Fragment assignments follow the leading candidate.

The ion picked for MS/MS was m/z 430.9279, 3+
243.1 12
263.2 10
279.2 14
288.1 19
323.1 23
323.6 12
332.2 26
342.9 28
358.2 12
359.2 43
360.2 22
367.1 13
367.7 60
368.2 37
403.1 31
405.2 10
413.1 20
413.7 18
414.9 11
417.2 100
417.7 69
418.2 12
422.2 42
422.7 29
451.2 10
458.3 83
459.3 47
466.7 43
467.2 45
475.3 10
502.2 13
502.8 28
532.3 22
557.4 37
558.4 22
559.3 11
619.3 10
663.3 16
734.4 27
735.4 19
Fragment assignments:
ion	m/z
y5^2	279.2
y2	288.1
y3	359.2
b5^2	367.7
b6^2	417.2
y4	458.3
b7^2	467.2
b8^2	502.8
y5	557.4
b4	663.3
b5	734.4
Shortlist:
1. [TMTpro]-DATAAVVALR | confident
Intensity explained: 42%
Backbone bonds with an ion: 5 of 9
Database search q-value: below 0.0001
Source protein: Uncharacterized protein (KY5_0425, A0A291Q1P0)
Neutral mass: 1289.762 Da

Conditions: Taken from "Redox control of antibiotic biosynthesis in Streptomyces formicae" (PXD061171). Organism: Streptomyces formicae. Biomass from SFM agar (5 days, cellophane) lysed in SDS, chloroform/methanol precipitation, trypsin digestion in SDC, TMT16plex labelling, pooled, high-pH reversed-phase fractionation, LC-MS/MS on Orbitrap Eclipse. Experimental condition: material: whole-cell biomass; medium: SFM agar; time: 5 days growth. Protease for the digest: trypsin. Data were collected with CID fragmentation on Orbitrap Eclipse. Fragment masses are of low resolution, good to about 0.5 m/z.